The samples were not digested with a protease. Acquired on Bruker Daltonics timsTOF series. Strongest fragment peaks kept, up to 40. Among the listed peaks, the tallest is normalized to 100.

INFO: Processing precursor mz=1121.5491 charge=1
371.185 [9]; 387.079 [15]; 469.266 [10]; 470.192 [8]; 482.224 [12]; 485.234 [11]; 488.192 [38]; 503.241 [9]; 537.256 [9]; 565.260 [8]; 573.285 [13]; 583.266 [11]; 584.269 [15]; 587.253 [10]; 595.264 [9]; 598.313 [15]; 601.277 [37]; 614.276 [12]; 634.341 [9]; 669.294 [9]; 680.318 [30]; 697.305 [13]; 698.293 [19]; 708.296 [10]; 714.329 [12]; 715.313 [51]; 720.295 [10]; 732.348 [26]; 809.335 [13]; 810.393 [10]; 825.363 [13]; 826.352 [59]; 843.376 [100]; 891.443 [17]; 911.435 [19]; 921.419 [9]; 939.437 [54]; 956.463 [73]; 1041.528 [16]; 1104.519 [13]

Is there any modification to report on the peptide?
No modifications to list.

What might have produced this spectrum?
TEQELNQIF
Certainty: almost certain

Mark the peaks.
371.185 internal-QEL; 469.266 internal-LNQI; 470.192 b_4-H2O; 485.234 internal-QELN; 488.192 b_4; 573.285 a_5; 583.266 b_5-H2O; 601.277 b_5; 634.341 y_5; 697.305 b_6-H2O; 698.293 b_6-NH3; 715.313 b_6; 825.363 b_7-H2O; 826.352 b_7-NH3; 843.376 b_7; 891.443 y_7; 939.437 b_8-NH3; 956.463 b_8; 1104.519 precursor-NH3

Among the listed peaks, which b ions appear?
b4, b5, b6, b7 and b8.